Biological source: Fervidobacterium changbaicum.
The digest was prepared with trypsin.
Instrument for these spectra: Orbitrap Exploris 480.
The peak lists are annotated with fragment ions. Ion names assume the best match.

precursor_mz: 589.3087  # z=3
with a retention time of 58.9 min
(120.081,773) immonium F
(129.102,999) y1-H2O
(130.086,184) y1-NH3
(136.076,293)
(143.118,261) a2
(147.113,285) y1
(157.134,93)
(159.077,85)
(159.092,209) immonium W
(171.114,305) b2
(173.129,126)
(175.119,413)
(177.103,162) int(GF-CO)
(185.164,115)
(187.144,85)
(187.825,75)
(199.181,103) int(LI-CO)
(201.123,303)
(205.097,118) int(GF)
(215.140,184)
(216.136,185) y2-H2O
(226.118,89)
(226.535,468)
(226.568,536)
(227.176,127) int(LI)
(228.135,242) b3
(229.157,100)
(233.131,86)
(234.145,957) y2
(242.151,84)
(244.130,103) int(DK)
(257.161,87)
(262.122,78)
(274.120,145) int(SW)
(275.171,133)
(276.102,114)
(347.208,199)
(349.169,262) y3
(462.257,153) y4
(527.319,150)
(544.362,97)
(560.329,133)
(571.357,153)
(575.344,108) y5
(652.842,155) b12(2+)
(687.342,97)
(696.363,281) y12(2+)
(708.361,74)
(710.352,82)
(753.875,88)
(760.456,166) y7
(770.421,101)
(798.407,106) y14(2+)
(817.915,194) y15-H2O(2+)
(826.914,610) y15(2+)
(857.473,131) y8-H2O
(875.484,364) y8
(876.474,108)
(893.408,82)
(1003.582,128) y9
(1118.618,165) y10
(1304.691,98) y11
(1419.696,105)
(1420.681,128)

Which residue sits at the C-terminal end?
K, lysine.

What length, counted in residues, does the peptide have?
Residues: 16.

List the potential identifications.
{"LGGFSWDKN(+0.98)GKLIDSK": 0.99}

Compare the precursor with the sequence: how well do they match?
Calculated m/z 589.3088 implies an error of -0.2 ppm.

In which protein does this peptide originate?
Peptide ABC transporter substrate-binding protein (CBS1_06675, A0ABX5QSF3), residues 388 to 403.